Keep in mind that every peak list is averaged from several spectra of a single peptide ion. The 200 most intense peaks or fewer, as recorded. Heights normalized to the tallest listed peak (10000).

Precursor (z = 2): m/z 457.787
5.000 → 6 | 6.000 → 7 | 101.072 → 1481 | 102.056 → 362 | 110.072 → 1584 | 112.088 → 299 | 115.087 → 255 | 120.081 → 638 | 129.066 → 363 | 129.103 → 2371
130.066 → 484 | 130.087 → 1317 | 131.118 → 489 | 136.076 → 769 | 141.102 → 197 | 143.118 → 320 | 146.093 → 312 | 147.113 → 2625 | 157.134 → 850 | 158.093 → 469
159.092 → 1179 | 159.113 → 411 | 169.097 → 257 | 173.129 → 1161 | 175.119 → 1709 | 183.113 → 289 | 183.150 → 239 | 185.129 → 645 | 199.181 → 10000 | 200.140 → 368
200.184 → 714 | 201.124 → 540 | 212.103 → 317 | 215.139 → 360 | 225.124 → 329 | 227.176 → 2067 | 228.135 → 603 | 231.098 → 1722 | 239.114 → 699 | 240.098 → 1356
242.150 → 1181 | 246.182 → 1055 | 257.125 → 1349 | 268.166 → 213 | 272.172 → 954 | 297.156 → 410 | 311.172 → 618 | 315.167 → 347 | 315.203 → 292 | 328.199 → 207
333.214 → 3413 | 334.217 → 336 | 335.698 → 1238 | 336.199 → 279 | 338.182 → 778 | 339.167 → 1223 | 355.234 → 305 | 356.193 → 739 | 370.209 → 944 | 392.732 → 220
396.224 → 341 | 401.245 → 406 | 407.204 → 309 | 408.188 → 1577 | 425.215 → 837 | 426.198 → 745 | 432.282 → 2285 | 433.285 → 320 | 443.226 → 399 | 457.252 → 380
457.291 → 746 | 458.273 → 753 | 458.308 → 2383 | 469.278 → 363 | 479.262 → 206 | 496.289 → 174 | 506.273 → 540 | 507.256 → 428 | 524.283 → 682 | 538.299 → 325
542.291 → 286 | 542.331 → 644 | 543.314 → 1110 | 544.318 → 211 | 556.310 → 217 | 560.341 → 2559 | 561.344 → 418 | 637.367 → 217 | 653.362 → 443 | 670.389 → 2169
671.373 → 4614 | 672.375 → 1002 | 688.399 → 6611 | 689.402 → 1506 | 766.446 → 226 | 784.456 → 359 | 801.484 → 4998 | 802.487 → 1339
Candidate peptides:
1) ILQQVSVK (0.99)
Modified residues: none
Formula: C41H75N11O12
Calculated mass: 913.5597 Da
Bonds covered: 7 of 7
Stretches of unproven order: none
Fragment ions: 101.072 imm. Q; 129.103 y1-H2O; 130.087 y1-NH3; 147.113 y1; 199.181 a2; 200.140 internal QV-CO; 200.184 a2 iso1; 227.176 b2; 228.135 internal QV; 242.150 internal LQ; 246.182 y2; 257.125 internal QQ; 297.156 internal QVS-H2O; 315.167 internal QVS; 315.203 y3-H2O; 333.214 y3; 334.217 y3 iso1; 335.698 y6-H2O++; 336.199 y6-H2O++ iso1; 355.234 b3; 356.193 internal QQV; 370.209 internal LQQ; 392.732 y7-NH3++; 401.245 y7++; 432.282 y4; 433.285 y4 iso1; 443.226 internal QQVS; 469.278 internal LQQV; 542.331 y5-H2O; 543.314 y5-NH3; 544.318 y5-NH3 iso1; 560.341 y5; 561.344 y5 iso1; 670.389 y6-H2O; 671.373 y6-NH3; 672.375 y6-NH3 iso1; 688.399 y6; 689.402 y6 iso1; 784.456 y7-NH3; 801.484 y7; 802.487 y7 iso1

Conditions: Taxonomy: Escherichia coli. The method of fragmentation was HCD.